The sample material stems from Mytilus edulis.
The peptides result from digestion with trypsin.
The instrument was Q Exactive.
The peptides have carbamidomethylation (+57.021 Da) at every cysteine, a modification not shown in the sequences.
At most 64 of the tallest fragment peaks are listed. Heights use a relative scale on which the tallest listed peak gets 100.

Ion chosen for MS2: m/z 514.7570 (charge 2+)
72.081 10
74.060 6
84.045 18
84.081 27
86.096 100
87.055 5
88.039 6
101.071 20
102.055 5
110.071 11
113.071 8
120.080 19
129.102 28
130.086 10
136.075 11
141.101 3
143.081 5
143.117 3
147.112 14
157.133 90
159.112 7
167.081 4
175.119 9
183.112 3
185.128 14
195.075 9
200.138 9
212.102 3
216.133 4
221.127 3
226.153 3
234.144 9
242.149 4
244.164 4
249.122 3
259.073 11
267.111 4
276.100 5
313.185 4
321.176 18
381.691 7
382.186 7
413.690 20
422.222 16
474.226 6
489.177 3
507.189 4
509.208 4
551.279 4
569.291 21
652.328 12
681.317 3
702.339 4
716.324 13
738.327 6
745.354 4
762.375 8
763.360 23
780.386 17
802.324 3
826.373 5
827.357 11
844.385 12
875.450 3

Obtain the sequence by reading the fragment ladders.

Since the precursor at m/z 514.7570 has charge 2+, its neutral mass is 1027.499 Da.

y ions, from the C-terminus, starting at water plus a proton (19.018):
y1 147.112: +128.094 = K
y2 234.144: +87.032 = S
y3 321.176: +87.032 = S
y4 422.222: +101.046 = T
y5 569.291: +147.069 = F
y6 716.324: +147.033 = M(+15.99)
y7 844.385: +128.061 = Q
Subtract the last y ion from the whole peptide (MH+): 184.12 = possibly A + L/I (order not shown)

b series from the N-terminal end, starting value H+ (1.007):
b2 185.128: +184.121 = possibly A + L/I (order not shown)
b3 313.185: +128.057 = Q

Result: {184.121}QM(ox)FTSSK, incomplete where a mass is shown.

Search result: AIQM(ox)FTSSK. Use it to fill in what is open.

- AI: calculated 184.121, observed 184.121
Whole peptide: calculated 1027.501 Da, measured 1027.499.

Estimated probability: 99%
Identified fragments:
mz,ion
147.112,y1
234.144,y2
321.176,y3
422.222,y4
569.291,y5
716.324,y6
844.385,y7
185.128,b2
313.185,b3
129.102,y1-H2O
130.086,y1-NH3
216.133,y2-H2O
551.279,y5-H2O
652.328,y6-CH4SO
780.386,y7-CH4SO
826.373,y7-H2O
827.357,y7-NH3
413.690,y7-H2O++
157.133,a2
221.127,int(FT-CO)
242.149,int(IQ)
249.122,int(FT)
276.100,int(QM(ox))
74.060,imm(T)
84.045,imm(Q-NH3)
84.081,imm(K-NH3)
86.096,imm(L/I)
101.071,imm(Q)
120.080,imm(F)